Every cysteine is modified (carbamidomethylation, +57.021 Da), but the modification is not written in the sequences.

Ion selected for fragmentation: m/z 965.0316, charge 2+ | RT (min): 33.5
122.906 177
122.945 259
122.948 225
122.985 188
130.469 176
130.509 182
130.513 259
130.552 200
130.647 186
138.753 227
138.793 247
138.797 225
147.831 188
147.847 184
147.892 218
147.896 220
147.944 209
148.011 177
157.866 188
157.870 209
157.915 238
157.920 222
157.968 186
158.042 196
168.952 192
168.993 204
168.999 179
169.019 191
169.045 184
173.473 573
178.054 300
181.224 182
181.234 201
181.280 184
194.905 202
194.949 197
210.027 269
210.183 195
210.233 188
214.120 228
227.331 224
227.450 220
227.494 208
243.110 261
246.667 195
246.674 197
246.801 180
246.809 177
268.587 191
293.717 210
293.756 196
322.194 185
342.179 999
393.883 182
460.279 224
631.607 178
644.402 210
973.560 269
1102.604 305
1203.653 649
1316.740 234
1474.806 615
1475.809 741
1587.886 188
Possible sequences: {"VNQIGTLTETLDAIELAK": 0.99}
Modifications: none; Formula: C84H145N21O30; Share of listed intensity explained: 29%; Cleavages seen: 9 of 17; Organism: Kuenenia stuttgartiensis; Precursor neutral mass: 1928.049 Da; Residues the ladder does not order: V1-N2, G5-T6, T10-D12, A13-I14, E15-K18
Fragment assignments:
ion	m/z
y4	460.279
y6	644.402
y9	973.560
y10	1102.604
y11	1203.653
y12	1316.740
y14	1474.806
y15	1587.886
b2	214.120
b3	342.179
y14 13C	1475.809

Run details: Source species: Candidatus Kuenenia stuttgartensis. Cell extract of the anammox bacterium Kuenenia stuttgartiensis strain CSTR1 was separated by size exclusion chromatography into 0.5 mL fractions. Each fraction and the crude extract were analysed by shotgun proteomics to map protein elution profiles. Sample conditions: run type: fraction series; strain: CSTR1; material: cell extract; extract: size exclusion fraction F4 (0.5 mL); fraction: F4. The enzyme used for digestion was trypsin. Note that the data were acquired on Orbitrap Fusion with HCD fragmentation.